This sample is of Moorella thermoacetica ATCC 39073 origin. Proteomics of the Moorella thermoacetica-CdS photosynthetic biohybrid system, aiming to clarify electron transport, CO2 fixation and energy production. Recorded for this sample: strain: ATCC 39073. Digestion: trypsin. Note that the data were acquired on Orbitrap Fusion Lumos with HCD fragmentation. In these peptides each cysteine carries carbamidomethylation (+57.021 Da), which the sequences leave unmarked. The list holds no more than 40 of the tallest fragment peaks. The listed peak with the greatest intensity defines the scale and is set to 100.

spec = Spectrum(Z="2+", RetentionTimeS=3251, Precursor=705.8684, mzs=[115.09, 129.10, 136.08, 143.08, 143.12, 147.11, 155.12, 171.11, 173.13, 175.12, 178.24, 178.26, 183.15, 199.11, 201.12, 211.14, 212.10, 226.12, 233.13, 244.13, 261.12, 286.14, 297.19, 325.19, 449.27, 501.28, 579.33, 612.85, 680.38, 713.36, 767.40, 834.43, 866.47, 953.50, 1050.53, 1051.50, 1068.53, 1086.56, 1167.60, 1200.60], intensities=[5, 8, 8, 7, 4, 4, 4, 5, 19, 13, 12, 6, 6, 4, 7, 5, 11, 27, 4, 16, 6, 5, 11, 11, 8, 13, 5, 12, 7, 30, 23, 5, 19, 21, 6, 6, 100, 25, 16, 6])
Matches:
1. AATVNSVSTYLQR as its M+1 isotope, probability 90%
Molecular formula: C60H100N18O21
Theoretical neutral mass: 1408.7310 Da
Intensity explained: 33%
Order not shown by the fragments: V4-N5, Y10-Q12
Peak annotations: 115.09 = a2, 136.08 = imm Y, 143.08 = b2, 175.12 = y1, 226.12 = b3-H2O, 244.13 = b3, 325.19 = b4-H2O, 579.33 = y4, 680.38 = y5, 767.40 = y6, 866.47 = y7, 953.50 = y8, 1050.53 = y9-NH3